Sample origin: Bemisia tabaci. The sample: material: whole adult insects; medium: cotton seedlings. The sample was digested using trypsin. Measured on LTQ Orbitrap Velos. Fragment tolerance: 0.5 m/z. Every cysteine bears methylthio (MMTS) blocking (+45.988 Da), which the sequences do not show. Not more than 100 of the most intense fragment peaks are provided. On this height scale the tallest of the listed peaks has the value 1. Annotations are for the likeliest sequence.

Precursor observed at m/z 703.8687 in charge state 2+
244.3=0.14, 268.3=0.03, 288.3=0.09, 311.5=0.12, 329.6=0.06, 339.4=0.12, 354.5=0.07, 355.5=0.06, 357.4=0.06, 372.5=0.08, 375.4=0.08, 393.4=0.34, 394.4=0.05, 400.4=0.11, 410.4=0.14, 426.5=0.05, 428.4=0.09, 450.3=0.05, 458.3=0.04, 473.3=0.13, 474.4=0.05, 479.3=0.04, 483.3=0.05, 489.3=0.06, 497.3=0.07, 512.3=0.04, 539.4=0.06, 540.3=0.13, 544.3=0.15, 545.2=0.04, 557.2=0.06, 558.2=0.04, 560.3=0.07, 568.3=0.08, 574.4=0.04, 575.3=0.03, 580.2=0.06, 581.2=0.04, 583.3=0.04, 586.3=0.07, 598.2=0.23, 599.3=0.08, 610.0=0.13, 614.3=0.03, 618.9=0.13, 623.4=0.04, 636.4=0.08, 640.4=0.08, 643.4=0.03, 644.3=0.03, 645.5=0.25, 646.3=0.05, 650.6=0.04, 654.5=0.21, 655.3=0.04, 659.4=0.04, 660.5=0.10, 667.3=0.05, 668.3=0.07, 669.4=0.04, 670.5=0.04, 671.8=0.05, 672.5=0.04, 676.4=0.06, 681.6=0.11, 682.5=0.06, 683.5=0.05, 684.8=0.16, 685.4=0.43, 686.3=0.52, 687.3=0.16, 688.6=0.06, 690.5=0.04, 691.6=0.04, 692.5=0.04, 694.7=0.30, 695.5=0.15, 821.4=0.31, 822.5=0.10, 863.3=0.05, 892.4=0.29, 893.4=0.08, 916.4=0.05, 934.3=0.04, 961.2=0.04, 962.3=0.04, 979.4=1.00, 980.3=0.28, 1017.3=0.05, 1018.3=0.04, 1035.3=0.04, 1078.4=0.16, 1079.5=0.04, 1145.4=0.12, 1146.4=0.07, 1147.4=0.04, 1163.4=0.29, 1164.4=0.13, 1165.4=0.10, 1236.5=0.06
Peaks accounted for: {"y2": 244.3, "y4": 473.3, "y5": 544.3, "y7": 821.4, "y8": 892.4, "y9": 979.4, "y10": 1078.4, "y12": 1236.5, "y12++": 618.9, "y13++": 654.5, "b5": 428.4, "b7": 586.3, "b9": 863.3, "b10": 934.3, "b11": 1035.3, "b12": 1163.4, "b6-H2O": 497.3, "b7-H2O": 568.3, "b10-H2O": 916.4, "b11-H2O": 1017.3, "b12-H2O": 1145.4, "precursor-H2O++": 694.7, "y4 iso1": 474.4, "y5 iso1": 545.2, "y7 iso1": 822.5, "y8 iso1": 893.4, "y9 iso1": 980.3, "y10 iso1": 1079.5, "b12 iso1": 1164.4}
Best candidate: VAASVSANYATQPK [0.99]
Formula: C61H99N17O21 | Calculated mass: 1405.7201 Da | Error: +1.9 ppm | Bond coverage: 10 of 13 | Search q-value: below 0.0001 | From protein: ATP synthase subunit beta (BEMITA_LOCUS2140, A0A9P0A2J4) | Position in protein: 32-45 | Organism: Bemisia tabaci